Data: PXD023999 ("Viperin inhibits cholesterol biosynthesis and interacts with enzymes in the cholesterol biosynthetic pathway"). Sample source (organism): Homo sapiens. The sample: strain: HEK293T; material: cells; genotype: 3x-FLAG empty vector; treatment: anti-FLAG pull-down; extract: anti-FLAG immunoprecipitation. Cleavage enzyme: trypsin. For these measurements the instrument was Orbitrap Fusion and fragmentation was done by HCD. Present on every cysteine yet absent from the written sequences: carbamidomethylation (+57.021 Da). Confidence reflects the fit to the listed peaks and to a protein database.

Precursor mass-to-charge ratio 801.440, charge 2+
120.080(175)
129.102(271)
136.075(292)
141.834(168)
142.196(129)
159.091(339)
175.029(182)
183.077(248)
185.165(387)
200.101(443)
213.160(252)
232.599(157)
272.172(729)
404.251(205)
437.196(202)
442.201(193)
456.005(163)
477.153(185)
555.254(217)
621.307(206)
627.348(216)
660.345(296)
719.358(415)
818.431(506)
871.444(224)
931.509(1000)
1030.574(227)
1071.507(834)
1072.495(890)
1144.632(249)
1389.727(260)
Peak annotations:
m/z 129.102: y1-18
m/z 185.165: a2
m/z 213.160: b2
m/z 404.251: y4
m/z 719.358: y7
m/z 818.431: y8
m/z 931.509: y9
m/z 1030.574: y10
m/z 1144.632: y11
m/z 1389.727: y14
Leading candidate: VLSASNVLVDAEGTVK [highly likely, 90%]
Formula: C69H120N18O25 | Theoretical neutral mass: 1600.8672 Da | Matched intensity: 37% | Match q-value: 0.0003 | From protein: eIF-2-alpha kinase GCN2 (EIF2AK4, Q9P2K8) | Residues: 425-440